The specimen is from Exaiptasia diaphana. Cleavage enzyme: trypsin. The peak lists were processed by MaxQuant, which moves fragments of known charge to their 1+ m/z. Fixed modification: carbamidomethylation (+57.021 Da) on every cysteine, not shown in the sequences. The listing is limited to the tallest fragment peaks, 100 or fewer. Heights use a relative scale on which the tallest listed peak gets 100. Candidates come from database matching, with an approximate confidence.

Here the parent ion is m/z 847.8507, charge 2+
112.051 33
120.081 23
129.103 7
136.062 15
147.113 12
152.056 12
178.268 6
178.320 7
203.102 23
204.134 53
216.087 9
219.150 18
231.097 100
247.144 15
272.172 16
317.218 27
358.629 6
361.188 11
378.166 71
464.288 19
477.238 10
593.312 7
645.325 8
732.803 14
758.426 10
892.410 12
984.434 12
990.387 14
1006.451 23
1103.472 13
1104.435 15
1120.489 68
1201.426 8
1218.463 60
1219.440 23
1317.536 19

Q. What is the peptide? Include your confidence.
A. TEFVNNS(ph)DDEFLGK
Confidence: 99%

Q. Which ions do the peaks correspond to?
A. 120.081: F immonium; 129.103: y_1-H2O; 147.113: y_1; 203.102: a_2; 204.134: y_2; 219.150: int FV-CO; 231.097: b_2; 247.144: int FV; 317.218: y_3; 361.188: int FVN; 378.166: b_3; 464.288: y_4; 477.238: b_4; 732.803: y_12 2+; 892.410: y_8-H3PO4; 990.387: y_8; 1006.451: y_9-H3PO4; 1104.435: y_9; 1120.489: y_10-H3PO4; 1201.426: y_10-NH3; 1218.463: y_10; 1317.536: y_11

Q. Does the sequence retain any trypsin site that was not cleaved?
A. None present.